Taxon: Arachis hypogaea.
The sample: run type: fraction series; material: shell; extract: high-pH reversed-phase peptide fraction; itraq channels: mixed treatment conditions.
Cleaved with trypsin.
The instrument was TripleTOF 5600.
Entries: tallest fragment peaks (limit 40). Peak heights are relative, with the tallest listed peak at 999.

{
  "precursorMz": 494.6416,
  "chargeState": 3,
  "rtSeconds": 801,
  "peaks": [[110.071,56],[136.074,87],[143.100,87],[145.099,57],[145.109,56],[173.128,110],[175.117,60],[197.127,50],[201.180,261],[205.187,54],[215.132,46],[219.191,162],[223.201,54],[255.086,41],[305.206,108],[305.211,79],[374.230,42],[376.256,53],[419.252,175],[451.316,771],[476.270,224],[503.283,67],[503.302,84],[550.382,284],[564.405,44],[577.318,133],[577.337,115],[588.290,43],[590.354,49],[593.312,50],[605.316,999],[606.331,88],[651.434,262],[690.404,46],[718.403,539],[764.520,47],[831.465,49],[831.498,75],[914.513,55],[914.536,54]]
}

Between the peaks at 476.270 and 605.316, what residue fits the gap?
The two peaks differ by 129.046; this matches glutamate (E), residue mass 129.043.

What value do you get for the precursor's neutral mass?
1480.903 Da, where the mass equals 3 times (m/z − 1.00728).

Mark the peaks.
- 451.316: y1
- 550.382: y2
- 651.434: y3
- 764.520: y4
- 419.252: b1
- 476.270: b2
- 605.316: b3
- 718.403: b4
- 831.498: b5
- 588.290: b3-NH3
- 914.536: b6-H2O
- 577.318: a3
- 690.404: a4
- 305.211: tag ion

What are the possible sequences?
[+304.2054]-NGEILTVK[+304.2054] [99%]

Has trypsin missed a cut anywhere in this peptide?
No, none.

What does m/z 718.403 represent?
The m/z 718.403 peak is b4, meaning the first 4 residues (NGEI), charge 1+.